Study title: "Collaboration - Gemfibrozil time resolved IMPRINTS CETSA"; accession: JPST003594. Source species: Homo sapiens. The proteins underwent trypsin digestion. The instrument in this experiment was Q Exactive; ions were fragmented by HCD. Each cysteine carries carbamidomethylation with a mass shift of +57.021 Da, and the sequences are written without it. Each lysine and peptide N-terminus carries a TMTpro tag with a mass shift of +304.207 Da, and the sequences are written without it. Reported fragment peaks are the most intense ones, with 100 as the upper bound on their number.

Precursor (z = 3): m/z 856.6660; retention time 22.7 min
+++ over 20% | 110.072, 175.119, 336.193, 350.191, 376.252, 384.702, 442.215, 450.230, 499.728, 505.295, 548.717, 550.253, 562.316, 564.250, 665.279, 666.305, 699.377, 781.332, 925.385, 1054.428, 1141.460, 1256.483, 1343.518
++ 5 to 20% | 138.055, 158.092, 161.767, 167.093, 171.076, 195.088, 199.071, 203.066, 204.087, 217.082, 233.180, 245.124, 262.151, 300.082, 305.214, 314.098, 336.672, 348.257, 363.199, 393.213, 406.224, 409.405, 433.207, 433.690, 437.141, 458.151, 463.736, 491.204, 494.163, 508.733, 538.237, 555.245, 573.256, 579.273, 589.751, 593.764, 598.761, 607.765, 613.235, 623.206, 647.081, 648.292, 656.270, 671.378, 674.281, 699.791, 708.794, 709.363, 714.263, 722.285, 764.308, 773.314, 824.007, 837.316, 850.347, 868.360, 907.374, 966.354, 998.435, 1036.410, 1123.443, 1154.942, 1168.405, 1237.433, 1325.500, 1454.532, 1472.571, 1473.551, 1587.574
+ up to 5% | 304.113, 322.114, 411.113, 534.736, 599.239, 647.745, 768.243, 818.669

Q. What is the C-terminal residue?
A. It is arginine (R).

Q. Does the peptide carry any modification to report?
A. Yes. To report: phosphorylation on S5.

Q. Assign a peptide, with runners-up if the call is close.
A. AEGHS[+79.9663]DDESDSEGSDSESTSR 0.99

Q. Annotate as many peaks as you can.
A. 175.119 y_1 | 262.151 y_2 | 363.199 y_3 | 450.230 y_4 | 579.273 y_5 | 666.305 y_6 | 781.332 y_7 | 868.360 y_8 | 925.385 y_9 | 1054.428 y_10 | 1141.460 y_11 | 1256.483 y_12 | 1343.518 y_13 | 1472.571 y_14 | 376.252 b_1 | 505.295 b_2 | 562.316 b_3 | 699.377 b_4 | 350.191 b_4^2 | 433.690 b_5^2 | 491.204 b_6^2 | 548.717 b_7^2 | 613.235 b_8^2 | 714.263 b_10^2 | 158.092 y_1-NH3 | 245.124 y_2-NH3 | 433.207 y_4-NH3 | 648.292 y_6-H2O | 764.308 y_7-NH3 | 850.347 y_8-H2O | 907.374 y_9-H2O | 1036.410 y_10-H2O | 1123.443 y_11-H2O | 1325.500 y_13-H2O | 384.702 b_5-H3PO4^2 | 442.215 b_6-H3PO4^2 | 499.728 b_7-H3PO4^2 | 564.250 b_8-H3PO4^2 | 607.765 b_9-H3PO4^2 | 647.745 b_9-H2O^2 | 665.279 b_10-H3PO4^2 | 708.794 b_11-H3PO4^2 | 773.314 b_12-H3PO4^2 | 348.257 a_1 | 671.378 a_4 | 824.007 parent-H3PO4^3 | 167.093 internal GH-CO | 195.088 internal GH | 199.071 internal ES-H2O | 203.066 internal SD | 217.082 internal ES | 304.113 internal SES | 110.072 imm. H | 305.214 whole tag